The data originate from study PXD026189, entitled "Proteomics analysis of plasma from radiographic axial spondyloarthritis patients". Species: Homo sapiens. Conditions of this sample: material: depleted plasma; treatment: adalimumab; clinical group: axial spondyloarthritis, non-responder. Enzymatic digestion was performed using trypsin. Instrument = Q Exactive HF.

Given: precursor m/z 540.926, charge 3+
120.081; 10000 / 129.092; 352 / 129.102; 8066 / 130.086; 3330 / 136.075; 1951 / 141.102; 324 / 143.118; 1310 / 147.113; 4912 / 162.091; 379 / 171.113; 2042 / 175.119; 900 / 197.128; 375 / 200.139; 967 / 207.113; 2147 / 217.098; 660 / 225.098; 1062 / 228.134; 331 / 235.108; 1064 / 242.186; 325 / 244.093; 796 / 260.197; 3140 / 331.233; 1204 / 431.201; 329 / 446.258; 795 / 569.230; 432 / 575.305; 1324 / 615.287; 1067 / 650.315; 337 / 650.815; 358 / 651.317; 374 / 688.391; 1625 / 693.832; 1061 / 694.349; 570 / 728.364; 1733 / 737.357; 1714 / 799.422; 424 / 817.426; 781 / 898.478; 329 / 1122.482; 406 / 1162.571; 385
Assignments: 147.113 (y1 +K), 260.197 (y2 +L), 331.233 (y3 +A), 446.258 (y4 +N(deam)), 575.305 (y5 +E), 688.391 (y6 +L), 817.426 (y7 +E), 1162.571 (y10 +GC(cam)K), 650.315 (y11++ +H), 693.832 (y12++ +S), 737.357 (y13++ +S), 235.108 (b2 +FS), 129.102 (y1-H2O), 130.086 (y1-NH3), 242.186 (y2-H2O), 799.422 (y7-H2O), 217.098 (b2-H2O), 207.113 (a2), 225.098 (internal SH), 120.081 (immonium F), 650.815 (y11++ iso1), 651.317 (y11++ iso2)
Sequences that fit:
* FSSHGC(cam)KELEN(deam)ALK	99%
Mods: carbamidomethylation on C6 and deamidation on N11
Formula: C69H109N19O24S
Theoretical neutral mass: 1619.7614 Da
Explained intensity: 76%
Backbone bonds with an ion: 11 of 13
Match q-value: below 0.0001
Taxon: Homo sapiens